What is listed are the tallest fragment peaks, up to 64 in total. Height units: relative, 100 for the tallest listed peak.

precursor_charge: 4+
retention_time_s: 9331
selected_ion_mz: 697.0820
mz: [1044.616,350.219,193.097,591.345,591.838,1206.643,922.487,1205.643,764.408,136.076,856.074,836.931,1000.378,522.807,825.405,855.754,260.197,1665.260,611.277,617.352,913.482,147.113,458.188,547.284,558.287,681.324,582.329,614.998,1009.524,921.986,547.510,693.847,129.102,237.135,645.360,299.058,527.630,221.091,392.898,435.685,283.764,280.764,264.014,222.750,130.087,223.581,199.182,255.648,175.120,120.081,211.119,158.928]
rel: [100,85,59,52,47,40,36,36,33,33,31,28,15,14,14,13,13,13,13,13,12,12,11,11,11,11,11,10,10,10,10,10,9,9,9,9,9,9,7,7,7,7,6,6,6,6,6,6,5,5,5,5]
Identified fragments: 147.113: y1, 260.197: y2, 617.352: y5, 764.408: y6, 922.487: y8, 1009.524: y9, 1205.643: y11, 836.931: y15++, 558.287: y15+++, 921.986: y17++, 614.998: y17+++, 855.754: y23+++, 221.091: b2, 1000.378: b9, 129.102: y1-H2O, 130.087: y1-NH3, 913.482: y17-NH3++, 193.097: a2, 120.081: Imm-F, 136.076: Imm-Y, 1206.643: y11 iso1
Candidate: GYSSHM[Oxidation]TYGISDHKPVSGTFDLELK
Chance of being right: 0.90
Modified residues: oxidation on M6; Theoretical neutral mass: 2784.3065 Da; Mass error: -2.7 ppm; Explained intensity: 43%; Taxon: Homo sapiens; Precursor neutral mass: 2784.299 Da; Residues the ladder does not order: G1-Y2, S3-Y8, S11-K14, P15-V16, G18-T19, D21-E23

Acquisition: organism=Homo sapiens. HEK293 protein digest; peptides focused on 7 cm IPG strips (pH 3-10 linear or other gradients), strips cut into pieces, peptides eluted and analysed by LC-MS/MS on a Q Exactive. Conditions of this sample: run type: fraction series; strain: HEK293; material: cells; dose: 250 µg peptide; fraction: 04. For digestion, trypsin was used. These are HCD spectra.